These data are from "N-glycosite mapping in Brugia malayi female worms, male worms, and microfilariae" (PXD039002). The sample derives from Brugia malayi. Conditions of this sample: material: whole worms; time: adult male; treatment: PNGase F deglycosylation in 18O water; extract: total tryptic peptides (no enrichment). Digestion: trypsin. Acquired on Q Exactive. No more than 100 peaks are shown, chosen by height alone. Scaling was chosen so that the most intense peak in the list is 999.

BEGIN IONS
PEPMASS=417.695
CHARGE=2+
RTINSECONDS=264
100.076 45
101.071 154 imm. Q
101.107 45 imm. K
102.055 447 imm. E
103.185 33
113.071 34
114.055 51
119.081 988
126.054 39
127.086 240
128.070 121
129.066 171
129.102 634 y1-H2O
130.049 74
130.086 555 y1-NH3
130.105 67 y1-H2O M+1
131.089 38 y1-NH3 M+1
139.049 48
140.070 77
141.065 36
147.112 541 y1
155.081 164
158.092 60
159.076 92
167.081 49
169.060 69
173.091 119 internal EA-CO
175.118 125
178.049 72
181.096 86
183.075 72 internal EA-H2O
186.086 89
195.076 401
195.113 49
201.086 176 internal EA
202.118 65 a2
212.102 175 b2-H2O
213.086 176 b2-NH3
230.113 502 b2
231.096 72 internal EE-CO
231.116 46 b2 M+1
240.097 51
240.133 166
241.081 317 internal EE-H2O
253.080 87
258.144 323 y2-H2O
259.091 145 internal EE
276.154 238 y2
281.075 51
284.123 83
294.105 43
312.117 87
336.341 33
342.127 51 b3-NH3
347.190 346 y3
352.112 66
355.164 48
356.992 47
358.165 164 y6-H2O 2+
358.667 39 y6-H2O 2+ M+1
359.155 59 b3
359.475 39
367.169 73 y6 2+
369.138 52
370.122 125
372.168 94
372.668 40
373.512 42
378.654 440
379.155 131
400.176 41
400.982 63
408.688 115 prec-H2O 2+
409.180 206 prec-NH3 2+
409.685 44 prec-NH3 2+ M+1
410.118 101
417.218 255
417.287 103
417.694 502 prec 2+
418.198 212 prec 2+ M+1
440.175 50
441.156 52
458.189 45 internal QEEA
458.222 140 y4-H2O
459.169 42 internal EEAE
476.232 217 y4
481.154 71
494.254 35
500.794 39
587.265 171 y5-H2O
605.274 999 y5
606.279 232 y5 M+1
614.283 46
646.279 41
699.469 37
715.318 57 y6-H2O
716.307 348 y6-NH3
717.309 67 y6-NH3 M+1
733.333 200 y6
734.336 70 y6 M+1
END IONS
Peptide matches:
1. TQEEAEK (very strong, 99%)
Modifications: none; Elemental formula: C33H55N9O16; Calculated mass: 833.3767 Da; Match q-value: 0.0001; Source protein: Glucose-6-phosphate isomerase (bma-gpi-1, A0A0I9NC48); Position in protein: 811-817; Protein's organism: Brugia malayi